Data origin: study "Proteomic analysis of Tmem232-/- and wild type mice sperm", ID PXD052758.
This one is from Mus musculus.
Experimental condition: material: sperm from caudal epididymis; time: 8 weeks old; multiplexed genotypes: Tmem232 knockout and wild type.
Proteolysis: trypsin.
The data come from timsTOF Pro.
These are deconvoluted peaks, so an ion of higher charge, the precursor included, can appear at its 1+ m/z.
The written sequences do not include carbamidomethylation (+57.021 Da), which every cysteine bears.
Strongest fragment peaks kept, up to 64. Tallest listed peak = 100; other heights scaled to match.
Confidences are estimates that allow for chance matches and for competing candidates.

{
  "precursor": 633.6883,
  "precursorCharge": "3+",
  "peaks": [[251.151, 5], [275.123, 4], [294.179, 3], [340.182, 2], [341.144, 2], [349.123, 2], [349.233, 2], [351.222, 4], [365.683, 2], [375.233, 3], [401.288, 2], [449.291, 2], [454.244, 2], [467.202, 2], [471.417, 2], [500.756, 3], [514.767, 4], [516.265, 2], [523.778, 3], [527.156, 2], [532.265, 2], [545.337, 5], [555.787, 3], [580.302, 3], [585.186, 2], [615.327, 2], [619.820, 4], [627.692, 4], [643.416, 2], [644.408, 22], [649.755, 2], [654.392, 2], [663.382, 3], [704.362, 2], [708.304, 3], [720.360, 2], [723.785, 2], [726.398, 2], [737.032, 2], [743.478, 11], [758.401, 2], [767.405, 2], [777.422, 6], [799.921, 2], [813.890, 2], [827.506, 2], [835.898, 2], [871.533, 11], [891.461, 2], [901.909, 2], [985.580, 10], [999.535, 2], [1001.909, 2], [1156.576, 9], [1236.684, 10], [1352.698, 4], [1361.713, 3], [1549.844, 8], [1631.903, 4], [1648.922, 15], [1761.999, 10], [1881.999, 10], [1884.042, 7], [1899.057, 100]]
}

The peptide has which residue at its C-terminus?
Residue: arginine (R).

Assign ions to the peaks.
y3 +VTR 375.233, y5 +GL 545.337, y6 +V 644.408, y7 +V 743.478, y8 +Q 871.533, y9 +N 985.580, y11 +NH 1236.684, y14 +VVD 1549.844, y15 +V 1648.922, y16 +L 1761.999, b2 +HL 251.151, b4 +VV 449.291, b6 +VD 663.382, b7 +N 777.422, b9(2+) +HN 514.767, b10 +Q 1156.576, y15-NH3 1631.903, b11-NH3(2+) 619.820, precursor-H2O(3+) 627.692, precursor 1899.057

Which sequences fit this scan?
HLVVVDNHNQVVGLVTR (very strong)

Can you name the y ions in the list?
y3, y5, y6, y7, y8, y9, y11, y14, y15 and y16.